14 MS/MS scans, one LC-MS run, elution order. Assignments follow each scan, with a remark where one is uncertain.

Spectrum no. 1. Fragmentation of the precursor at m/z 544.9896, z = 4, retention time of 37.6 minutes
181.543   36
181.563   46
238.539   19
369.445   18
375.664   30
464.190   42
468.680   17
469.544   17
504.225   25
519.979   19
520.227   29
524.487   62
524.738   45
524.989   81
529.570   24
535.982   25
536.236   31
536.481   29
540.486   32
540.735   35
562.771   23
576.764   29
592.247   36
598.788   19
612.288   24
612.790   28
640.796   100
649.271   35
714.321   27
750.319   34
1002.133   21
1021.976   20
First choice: GVM[Dioxidation]MHHSNLIAGM[Oxidation]TGQC[Carbamidomethyl]ER
Certainty: 0.20
Not ruled out: GVMM[Dioxidation]HHSNLIAGM[Oxidation]TGQC[Carbamidomethyl]ER (prob. 0.20)
Localization is not certain.
Fragment annotation, taking the likeliest candidate:
ion	m/z
y6²⁺	375.664
y3	464.190
y8-H2O²⁺	468.680
b9²⁺	520.227
prec-H2O⁴⁺	540.486
prec-NH3⁴⁺	540.735
b10²⁺	576.764
y4	592.247
b11²⁺	612.288
b11²⁺ M+1	612.790
b12²⁺	640.796
y5	649.271
b13²⁺	714.321
y6	750.319

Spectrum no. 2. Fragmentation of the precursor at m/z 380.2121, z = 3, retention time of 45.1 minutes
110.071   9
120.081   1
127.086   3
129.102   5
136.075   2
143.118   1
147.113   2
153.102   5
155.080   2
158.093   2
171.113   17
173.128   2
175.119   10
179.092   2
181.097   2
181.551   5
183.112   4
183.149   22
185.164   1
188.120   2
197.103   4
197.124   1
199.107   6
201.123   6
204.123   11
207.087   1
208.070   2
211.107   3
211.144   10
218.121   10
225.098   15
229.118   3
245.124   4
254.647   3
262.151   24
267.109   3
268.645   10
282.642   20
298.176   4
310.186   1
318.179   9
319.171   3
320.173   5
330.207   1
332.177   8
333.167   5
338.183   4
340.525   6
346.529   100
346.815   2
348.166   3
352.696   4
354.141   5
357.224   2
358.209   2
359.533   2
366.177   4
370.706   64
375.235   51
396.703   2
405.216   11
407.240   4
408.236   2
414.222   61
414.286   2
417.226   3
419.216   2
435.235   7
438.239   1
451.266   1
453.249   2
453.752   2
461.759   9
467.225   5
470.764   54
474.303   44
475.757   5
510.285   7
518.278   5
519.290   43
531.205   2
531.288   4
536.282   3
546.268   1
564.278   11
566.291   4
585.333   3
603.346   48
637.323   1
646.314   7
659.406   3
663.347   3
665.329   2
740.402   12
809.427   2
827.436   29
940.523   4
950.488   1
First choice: TPLSHEVISR
Certainty: 0.99
Not ruled out: nothing close
Formula: C49H83N15O16 | Bonds covered: 9 of 9 | Protein's organism: Mus musculus | Cleavage: one end was not made by the enzyme
Fragment annotation:
ion	m/z
imm. H	110.071
y1-NH3	158.093
a2	171.113
int. LS-CO	173.128
y1	175.119
b2-H2O	181.097
int. LS-H2O	183.112
int. PL-CO	183.149
y3²⁺	188.120
int. SH-CO	197.103
b2	199.107
int. LS	201.123
int. SH-H2O	207.087
int. EV-H2O	211.107
int. PL	211.144
int. SH	225.098
int. EV	229.118
y2-NH3	245.124
y2	262.151
int. HE	267.109
b5²⁺	268.645
int. PLS	298.176
int. LSH-H2O	320.173
b6²⁺	333.167
int. LSH	338.183
y9³⁺	346.529
int. HEV-H2O	348.166
int. SHE	354.141
y3-H2O	357.224
y3-NH3	358.209
int. HEV	366.177
y6²⁺	370.706
y3	375.235
y7-H2O²⁺	405.216
y7²⁺	414.222
int. PLSH	435.235
y8-H2O²⁺	461.759
int. LSHE	467.225
y8²⁺	470.764
y4	474.303
y9-H2O²⁺	510.285
y9²⁺	519.290
b5	536.282
int. PLSHE	564.278
y5-H2O	585.333
y5	603.346
int. PLSHEV	663.347
b6	665.329
y6	740.402
y7-H2O	809.427
y7	827.436
y8	940.523

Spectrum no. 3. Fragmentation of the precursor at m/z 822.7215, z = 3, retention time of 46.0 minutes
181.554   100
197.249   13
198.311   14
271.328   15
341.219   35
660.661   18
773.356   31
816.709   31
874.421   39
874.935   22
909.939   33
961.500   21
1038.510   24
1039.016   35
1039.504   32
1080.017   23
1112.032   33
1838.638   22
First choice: NQM[Oxidation]GSLATANSHPTNNENVQPPK picked at isotope +1
Certainty: 0.90
Not ruled out: nothing close
Formula: C100H161N33O38S | Bonds covered: 5 of 22 | Protein's organism: Mus musculus
Fragment annotation:
ion	m/z
y3	341.219
prec-NH3³⁺	816.709
y16²⁺	874.421
y17²⁺	909.939
y20²⁺	1038.510
y20²⁺ M+1	1039.016
y21²⁺	1112.032

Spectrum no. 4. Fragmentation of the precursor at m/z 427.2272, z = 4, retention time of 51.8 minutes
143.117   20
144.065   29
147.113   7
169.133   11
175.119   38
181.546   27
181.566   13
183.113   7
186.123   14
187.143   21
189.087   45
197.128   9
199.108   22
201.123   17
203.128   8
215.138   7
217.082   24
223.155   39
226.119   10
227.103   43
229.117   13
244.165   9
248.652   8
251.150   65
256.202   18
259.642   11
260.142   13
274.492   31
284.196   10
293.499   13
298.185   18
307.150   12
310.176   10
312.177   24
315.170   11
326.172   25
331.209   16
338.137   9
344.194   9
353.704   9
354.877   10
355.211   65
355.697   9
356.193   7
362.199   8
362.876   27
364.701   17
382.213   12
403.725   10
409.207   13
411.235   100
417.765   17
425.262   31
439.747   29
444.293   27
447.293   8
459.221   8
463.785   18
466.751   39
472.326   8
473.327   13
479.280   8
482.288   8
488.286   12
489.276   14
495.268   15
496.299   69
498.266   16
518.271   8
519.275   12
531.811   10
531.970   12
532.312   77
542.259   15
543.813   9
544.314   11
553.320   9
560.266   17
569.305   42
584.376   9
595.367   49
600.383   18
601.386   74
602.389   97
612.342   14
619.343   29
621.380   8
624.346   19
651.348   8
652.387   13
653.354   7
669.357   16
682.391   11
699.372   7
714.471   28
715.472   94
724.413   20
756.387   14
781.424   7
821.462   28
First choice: DTGK[Carbamidomethyl]TPVEPEVAIHR
Certainty: 0.55
Not ruled out: [Carbamidomethyl]-DTGKTPVEPEVAIHR (prob. 0.10)
Localization is not certain.
Fragment annotation, taking the likeliest candidate:
ion	m/z
y1	175.119
a2	189.087
b2	217.082
y4²⁺	248.652
y7³⁺	274.492
int. VAI	284.196
y5²⁺	298.185
y2	312.177
int. PVE	326.172
int. TGK[Carbamidomethyl]	344.194
y6-H2O²⁺	353.704
y7²⁺	411.235
y3	425.262
b4	459.221
y8-H2O²⁺	466.751
y4	496.299
b5-H2O	542.259
b5	560.266
y5	595.367
y11²⁺	624.346
y6	724.413
b7	756.387
y7	821.462

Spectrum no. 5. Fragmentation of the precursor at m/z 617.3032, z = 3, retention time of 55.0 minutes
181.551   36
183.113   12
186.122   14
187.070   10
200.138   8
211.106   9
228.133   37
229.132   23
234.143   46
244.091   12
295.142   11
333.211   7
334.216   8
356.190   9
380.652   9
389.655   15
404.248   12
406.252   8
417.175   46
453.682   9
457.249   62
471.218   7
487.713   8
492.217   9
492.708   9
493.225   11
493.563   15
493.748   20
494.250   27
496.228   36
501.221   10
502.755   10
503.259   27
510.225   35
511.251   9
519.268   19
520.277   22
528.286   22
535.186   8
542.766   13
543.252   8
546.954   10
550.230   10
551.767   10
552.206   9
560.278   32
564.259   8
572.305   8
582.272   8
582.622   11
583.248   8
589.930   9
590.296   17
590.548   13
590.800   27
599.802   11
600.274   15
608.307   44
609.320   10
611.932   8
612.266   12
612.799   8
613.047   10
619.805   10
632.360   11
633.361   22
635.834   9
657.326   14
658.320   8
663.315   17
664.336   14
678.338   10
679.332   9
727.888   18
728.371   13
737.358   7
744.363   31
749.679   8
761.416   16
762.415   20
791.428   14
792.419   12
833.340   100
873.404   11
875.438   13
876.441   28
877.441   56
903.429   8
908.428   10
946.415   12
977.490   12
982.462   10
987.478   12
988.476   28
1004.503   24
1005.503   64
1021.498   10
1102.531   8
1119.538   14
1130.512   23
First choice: K[Carbamidomethyl]VEYTLGEESEAPGQR
Certainty: 0.30
Not ruled out: nothing close
Fragment annotation:
ion	m/z
y4²⁺	229.132
y4	457.249
y5	528.286
y6	657.326
b5	678.338
y7	744.363
b6	791.428
y8	873.404
b8	977.490

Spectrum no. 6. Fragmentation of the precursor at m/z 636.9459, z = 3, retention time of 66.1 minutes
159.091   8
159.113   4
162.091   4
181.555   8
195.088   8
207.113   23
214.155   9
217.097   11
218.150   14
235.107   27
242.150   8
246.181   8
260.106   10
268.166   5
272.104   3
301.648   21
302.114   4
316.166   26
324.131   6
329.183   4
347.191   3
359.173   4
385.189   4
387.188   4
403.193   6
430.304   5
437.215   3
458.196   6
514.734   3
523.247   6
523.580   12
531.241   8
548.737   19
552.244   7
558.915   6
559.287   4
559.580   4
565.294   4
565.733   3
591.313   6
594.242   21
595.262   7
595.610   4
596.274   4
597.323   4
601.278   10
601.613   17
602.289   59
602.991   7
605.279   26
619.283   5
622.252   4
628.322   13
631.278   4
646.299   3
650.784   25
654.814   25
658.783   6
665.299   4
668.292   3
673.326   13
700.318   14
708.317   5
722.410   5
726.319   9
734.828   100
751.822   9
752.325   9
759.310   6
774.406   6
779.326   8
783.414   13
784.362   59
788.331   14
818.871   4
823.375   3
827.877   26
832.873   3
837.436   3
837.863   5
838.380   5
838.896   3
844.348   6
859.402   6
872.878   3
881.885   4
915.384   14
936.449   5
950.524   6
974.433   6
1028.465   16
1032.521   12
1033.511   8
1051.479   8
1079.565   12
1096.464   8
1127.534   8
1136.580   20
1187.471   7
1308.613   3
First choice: unidentified

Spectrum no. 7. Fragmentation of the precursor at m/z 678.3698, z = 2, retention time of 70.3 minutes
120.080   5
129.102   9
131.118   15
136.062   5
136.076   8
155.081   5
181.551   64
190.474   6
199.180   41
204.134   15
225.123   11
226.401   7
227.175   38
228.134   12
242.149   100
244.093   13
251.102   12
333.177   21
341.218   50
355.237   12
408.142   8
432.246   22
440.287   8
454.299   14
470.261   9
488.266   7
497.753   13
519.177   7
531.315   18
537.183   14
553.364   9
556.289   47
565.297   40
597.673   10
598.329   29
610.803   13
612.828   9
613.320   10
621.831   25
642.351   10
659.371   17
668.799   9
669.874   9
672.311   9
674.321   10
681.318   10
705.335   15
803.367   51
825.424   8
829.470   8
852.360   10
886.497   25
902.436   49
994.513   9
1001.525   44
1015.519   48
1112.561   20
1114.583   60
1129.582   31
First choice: IQVLVEADHFK[Carbamidomethyl]
Certainty: 0.35
Not ruled out: IQVLVEADH[Carbamidomethyl]FK (prob. 0.35)
Localization is not certain.
Fragment annotation, taking the likeliest candidate:
ion	m/z
imm. F	120.080
y1	204.134
b2-NH3	225.123
b2	242.149
b3	341.218
int. QVLV	440.287
b4	454.299
y3	488.266
b5	553.364
y10-H2O²⁺	612.828
y10-NH3²⁺	613.320
y10²⁺	621.831
y5	674.321
y6	803.367
y7	902.436
y8	1015.519
y9	1114.583

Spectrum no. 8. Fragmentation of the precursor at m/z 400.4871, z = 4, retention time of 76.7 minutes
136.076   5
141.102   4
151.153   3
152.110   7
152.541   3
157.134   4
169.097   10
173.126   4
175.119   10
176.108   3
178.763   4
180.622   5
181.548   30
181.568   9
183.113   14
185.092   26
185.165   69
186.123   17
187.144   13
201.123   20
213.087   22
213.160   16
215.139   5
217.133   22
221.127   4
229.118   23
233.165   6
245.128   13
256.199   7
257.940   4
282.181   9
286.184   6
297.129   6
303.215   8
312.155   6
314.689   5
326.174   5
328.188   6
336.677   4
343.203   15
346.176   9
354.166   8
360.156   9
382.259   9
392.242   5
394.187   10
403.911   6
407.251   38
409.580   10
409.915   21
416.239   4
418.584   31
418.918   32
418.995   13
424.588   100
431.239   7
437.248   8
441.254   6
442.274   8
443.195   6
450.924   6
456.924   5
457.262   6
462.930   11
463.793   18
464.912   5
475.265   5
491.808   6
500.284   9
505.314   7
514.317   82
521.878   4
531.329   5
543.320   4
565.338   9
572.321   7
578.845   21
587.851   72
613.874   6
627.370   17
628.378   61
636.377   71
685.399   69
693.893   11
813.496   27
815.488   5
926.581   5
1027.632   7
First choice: VLDPFTIKPLD[Carbamidomethyl]RK
Certainty: 0.55
Not ruled out: VLDPFTIK[Carbamidomethyl]PLDRK (prob. 0.15)
Localization is not certain.
Fragment annotation, taking the likeliest candidate:
ion	m/z
y2²⁺	152.110
int. DP-CO	185.092
a2	185.165
int. TI-CO	187.144
int. LD-CO	201.123
int. DP	213.087
b2	213.160
int. TI	215.139
int. PF-CO	217.133
int. LD	229.118
int. PF	245.128
y2-NH3	286.184
y2	303.215
int. LDP	326.174
b3	328.188
y5²⁺	343.203
int. PFT	346.176
int. DPF	360.156
y9³⁺	392.242
y6²⁺	407.251
y10³⁺	424.588
y11³⁺	462.930
y7²⁺	463.793
y3	475.265
y8-H2O²⁺	505.314
y8²⁺	514.317
y9-H2O²⁺	578.845
y9²⁺	587.851
y10-H2O²⁺	627.370
y10²⁺	636.377
y5	685.399
y11²⁺	693.893
y6	813.496
y7	926.581
y8	1027.632

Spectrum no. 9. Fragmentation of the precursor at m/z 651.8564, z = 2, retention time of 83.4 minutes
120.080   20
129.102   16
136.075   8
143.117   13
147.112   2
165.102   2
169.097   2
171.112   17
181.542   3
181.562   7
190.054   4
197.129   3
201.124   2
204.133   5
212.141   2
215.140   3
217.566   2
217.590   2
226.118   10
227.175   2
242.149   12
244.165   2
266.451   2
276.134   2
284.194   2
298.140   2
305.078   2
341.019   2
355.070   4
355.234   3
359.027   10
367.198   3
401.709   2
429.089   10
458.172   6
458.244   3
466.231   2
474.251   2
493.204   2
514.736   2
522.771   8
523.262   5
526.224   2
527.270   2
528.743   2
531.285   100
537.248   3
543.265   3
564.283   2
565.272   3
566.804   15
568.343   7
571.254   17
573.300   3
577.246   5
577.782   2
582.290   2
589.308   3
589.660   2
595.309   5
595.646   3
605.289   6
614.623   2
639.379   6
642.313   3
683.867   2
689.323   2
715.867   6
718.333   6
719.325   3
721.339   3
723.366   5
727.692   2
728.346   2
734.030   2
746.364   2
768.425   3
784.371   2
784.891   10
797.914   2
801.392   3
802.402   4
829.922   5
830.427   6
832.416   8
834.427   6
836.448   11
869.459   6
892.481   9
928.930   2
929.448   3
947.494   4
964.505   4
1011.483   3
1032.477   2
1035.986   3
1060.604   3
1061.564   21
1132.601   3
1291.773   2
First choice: GLAPQIQDLYGK
Certainty: 0.99
Not ruled out: nothing close
Formula: C59H95N15O18 | Bonds covered: 9 of 11 | Cleavage: one end was not made by the enzyme
Fragment annotation:
ion	m/z
y1-H2O	129.102
imm. Y	136.075
a2	143.117
y1	147.112
int. AP	169.097
b2	171.112
y2	204.133
int. PQ	226.118
b3	242.149
y3	367.198
y8-NH3²⁺	474.251
y9-NH3²⁺	522.771
y9²⁺	531.285
y10²⁺	566.804
int. PQIQD	582.290
y5	595.309
y6	723.366
y7	836.448
y8-NH3	947.494
y8	964.505
y9	1061.564
y10	1132.601

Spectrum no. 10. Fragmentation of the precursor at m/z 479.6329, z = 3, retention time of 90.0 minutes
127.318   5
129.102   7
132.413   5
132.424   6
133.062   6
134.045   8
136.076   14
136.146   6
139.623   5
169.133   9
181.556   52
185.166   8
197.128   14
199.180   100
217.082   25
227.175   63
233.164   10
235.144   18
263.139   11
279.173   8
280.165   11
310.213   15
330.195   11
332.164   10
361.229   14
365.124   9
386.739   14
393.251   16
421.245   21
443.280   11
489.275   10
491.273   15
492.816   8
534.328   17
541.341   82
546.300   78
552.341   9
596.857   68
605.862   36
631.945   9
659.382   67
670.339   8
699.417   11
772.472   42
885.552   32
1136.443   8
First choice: LLEPVLLLGK[Carbamidomethyl]ER
Certainty: 0.50
Not ruled out: LLEPVLLLGKE[Carbamidomethyl]R (prob. 0.25)
Localization is not certain.
Fragment annotation, taking the likeliest candidate:
ion	m/z
int. PV-CO	169.133
int. PV	197.128
a2	199.180
b2	227.175
int. PVL	310.213
y5²⁺	330.195
y9³⁺	361.229
y6²⁺	386.739
y7²⁺	443.280
y3	489.275
y8²⁺	492.816
b5-H2O	534.328
y9²⁺	541.341
y4	546.300
b5	552.341
y10-H2O²⁺	596.857
y10²⁺	605.862
y5	659.382
y6	772.472
y7	885.552

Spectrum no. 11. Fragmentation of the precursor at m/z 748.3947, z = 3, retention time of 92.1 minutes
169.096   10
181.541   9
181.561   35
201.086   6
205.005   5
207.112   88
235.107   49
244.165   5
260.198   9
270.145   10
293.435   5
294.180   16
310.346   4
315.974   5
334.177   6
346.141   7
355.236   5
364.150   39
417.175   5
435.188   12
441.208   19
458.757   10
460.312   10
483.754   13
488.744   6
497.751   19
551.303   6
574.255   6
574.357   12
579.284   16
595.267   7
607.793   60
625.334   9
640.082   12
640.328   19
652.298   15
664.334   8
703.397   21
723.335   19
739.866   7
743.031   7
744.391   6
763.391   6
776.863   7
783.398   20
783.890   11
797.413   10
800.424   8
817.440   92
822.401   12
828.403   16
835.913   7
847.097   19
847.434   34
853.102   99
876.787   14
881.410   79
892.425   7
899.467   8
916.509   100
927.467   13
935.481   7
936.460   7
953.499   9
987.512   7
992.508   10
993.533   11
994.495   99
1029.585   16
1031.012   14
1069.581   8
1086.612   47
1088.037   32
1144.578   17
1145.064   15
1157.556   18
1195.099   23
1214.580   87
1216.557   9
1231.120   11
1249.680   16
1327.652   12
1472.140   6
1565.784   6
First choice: VGSH[Carbamidomethyl]ITGGDIYGIVNENSLIK
Certainty: 0.50
Not ruled out: VGSHITGGD[Carbamidomethyl]IYGIVNENSLIK (prob. 0.05)
Localization is not certain.
Fragment annotation, taking the likeliest candidate:
ion	m/z
y2	260.198
int. IYG	334.177
b9²⁺	441.208
y8²⁺	458.757
y4	460.312
b10-H2O²⁺	488.744
b10²⁺	497.751
y5	574.357
b11²⁺	579.284
b12²⁺	607.793
y11²⁺	625.334
b13²⁺	664.334
y6	703.397
y7-NH3	800.424
y7	817.440
b9	881.410
b17²⁺	892.425
y8	916.509
b10	994.495
y9	1029.585
y10-NH3	1069.581
y10	1086.612
b11	1157.556
b12	1214.580
y11	1249.680
b13	1327.652

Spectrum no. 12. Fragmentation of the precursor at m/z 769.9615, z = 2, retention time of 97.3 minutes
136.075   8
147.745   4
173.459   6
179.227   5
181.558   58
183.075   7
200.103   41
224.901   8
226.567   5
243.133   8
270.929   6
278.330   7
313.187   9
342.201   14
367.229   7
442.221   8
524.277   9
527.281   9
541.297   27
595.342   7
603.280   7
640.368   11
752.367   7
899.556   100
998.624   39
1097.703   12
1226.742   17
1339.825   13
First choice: AQIEVVPSASALIIK
Certainty: 0.90
Not ruled out: nothing close
Formula: C70H123N17O21 | Bonds covered: 5 of 14 | Protein's organism: Mus musculus | Cleavage: one end was not made by the enzyme
Fragment annotation:
ion	m/z
b2-NH3	183.075
b2	200.103
int. IE	243.133
b3	313.187
int. IEV	342.201
b5-NH3	524.277
int. PSASAL	527.281
b5	541.297
b6	640.368
y9	899.556
y10	998.624
y11	1097.703
y12	1226.742
y13	1339.825

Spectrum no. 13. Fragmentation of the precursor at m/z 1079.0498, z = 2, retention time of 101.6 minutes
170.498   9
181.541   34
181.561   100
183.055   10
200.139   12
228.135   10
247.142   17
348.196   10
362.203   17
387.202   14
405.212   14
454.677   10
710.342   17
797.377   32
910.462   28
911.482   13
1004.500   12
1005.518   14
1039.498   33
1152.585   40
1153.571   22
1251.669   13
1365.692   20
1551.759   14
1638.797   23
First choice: VFTGISGENVLELSGYQTNK picked at isotope +1
Certainty: 0.99
Not ruled out: nothing close
Formula: C95H150N24O33 | Bonds covered: 13 of 19 | Protein's organism: Mus musculus
Fragment annotation:
ion	m/z
b2	247.142
b3	348.196
y3	362.203
b4-H2O	387.202
b4	405.212
y6	710.342
y7	797.377
y8	910.462
b10	1004.500
y9	1039.498
y10	1152.585
y11	1251.669
y12	1365.692
y14	1551.759
y15	1638.797

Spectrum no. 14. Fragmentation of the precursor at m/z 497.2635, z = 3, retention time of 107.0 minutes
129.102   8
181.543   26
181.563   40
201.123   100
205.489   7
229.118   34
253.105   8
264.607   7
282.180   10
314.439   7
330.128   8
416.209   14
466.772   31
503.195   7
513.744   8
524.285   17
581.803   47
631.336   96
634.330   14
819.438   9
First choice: DLVDDLK[Carbamidomethyl]SELTGK
Certainty: 0.35
Not ruled out: nothing close
Fragment annotation:
ion	m/z
y1-H2O	129.102
a2	201.123
b2	229.118
int. VDD	330.128
y8²⁺	466.772
y9²⁺	524.285
y10²⁺	581.803
y11²⁺	631.336
y6	634.330

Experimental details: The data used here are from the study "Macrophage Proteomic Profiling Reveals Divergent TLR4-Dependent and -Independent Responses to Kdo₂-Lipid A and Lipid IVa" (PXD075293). The biological material was derived from Mus musculus. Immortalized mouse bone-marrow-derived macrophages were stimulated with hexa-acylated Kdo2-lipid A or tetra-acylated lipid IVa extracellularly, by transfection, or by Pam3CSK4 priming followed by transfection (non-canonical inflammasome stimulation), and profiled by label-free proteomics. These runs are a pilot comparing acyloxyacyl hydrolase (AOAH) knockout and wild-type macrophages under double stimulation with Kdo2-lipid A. The peptides result from digestion with trypsin. The fragmentation method was HCD, and the measurements were made on LTQ Orbitrap Elite.